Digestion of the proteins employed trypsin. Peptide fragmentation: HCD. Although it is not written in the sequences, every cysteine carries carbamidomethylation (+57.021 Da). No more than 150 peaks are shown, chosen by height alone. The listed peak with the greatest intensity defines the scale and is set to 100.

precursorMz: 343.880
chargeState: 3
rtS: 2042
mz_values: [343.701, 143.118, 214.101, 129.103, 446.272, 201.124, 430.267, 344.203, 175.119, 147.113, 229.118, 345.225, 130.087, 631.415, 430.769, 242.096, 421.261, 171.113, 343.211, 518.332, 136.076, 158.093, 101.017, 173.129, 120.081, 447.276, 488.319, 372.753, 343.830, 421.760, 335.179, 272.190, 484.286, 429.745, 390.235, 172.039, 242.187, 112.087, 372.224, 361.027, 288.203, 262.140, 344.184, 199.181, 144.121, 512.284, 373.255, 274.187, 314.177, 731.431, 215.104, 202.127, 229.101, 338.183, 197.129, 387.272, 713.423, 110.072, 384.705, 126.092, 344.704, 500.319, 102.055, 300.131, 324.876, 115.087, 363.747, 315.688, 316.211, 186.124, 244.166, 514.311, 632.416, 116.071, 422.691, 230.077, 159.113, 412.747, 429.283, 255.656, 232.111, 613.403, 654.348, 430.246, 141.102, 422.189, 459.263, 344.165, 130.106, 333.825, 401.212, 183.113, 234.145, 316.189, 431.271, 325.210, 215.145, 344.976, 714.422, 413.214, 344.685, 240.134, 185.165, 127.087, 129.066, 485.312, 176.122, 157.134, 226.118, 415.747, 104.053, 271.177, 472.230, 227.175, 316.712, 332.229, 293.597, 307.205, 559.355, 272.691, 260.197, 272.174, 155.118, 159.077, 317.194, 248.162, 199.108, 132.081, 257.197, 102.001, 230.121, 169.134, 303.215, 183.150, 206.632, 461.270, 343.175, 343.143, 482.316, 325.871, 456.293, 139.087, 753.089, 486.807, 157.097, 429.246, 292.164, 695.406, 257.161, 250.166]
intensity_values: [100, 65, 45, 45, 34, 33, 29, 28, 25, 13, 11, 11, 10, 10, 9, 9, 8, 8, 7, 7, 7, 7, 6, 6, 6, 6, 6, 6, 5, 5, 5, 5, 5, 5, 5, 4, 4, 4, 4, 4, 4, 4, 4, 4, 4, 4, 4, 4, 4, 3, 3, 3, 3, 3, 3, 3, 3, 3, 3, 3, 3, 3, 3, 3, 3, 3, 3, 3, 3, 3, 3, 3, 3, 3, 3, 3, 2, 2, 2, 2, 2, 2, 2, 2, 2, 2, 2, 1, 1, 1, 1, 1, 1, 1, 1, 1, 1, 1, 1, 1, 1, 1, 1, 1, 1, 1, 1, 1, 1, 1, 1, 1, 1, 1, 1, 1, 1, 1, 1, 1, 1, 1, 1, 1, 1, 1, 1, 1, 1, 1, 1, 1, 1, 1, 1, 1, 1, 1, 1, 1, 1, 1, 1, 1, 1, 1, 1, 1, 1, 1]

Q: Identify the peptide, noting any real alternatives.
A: GIDLLKKDK - 0.90

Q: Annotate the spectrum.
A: y1-18 (129.103) | y1-17 (130.087) | y1-18 13C (130.106) | a2 (143.118) | a2 13C (144.121) | y1 (147.113) | b2 (171.113) | y2 (262.140) | y5-18^2 (307.205) | y5^2 (316.211) | y5^2 13C (316.712) | y8^3 (324.876) | y8^3 13C (325.210) | y6-18^2 (363.747) | y3-18 (372.224) | y6^2 (372.753) | y6^2 13C (373.255) | y3 (390.235) | y7-18^2 (421.261) | y7-18^2 13C (421.760) | y7^2 (430.267) | y7^2 13C (430.769) | y7^2 13C2 (431.271) | LKKD internal (485.312) | y8^2 (486.807) | y4-18 (500.319) | y4 (518.332) | y5-18 (613.403) | y5 (631.415) | y5 13C (632.416)